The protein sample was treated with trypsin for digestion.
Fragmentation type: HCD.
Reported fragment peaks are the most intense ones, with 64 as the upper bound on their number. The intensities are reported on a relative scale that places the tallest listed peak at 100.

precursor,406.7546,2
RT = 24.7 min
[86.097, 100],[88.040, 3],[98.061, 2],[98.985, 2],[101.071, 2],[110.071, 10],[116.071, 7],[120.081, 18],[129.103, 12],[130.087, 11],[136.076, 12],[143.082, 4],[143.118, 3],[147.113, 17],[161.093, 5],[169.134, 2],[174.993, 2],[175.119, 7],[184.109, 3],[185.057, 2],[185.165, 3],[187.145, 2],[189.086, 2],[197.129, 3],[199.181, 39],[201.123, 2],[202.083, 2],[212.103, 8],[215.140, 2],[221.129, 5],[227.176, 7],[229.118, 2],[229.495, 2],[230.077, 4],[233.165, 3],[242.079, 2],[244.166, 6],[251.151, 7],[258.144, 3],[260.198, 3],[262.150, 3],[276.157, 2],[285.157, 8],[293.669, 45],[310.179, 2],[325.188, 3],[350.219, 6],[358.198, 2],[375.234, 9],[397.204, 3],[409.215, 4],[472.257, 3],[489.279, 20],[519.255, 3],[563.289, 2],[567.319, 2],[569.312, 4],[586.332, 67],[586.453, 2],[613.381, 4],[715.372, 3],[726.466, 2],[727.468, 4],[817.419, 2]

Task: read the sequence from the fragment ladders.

Precursor record: m/z 406.7546 | charge 2+ | neutral mass 811.495 Da.

Beginning at water plus a proton (19.018), read the y ions from the C-terminus:
y1 175.119: +156.101 = R
y2 262.150: +87.031 = S
y3 375.234: +113.084 = L/I
y4 489.279: +114.045 = N
y5 586.332: +97.053 = P
Mass difference, last y ion to MH+: 226.17 = a mass that would fit L/I + L/I

Reading, N- to C-terminus: [226.17]PNLSR (unresolved stretches are given as masses). Read L as L or I.

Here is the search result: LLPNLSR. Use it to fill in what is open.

226.17 Da is LL, whose residues add up to 226.168.
Peptide mass: 811.492 Da (calculated).

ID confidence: near certain, 98%
What each peak is:
86.097,immonium L/I
175.119,y(1)
184.109,PN-CO internal
199.181,a(2)
201.123,LS internal
212.103,PN internal
227.176,b(2)
262.150,y(2)
285.157,y(5)-NH3²⁺
293.669,y(5)²⁺
325.188,LPN internal
375.234,y(3)
472.257,y(4)-NH3
489.279,y(4)
569.312,y(5)-NH3
586.332,y(5)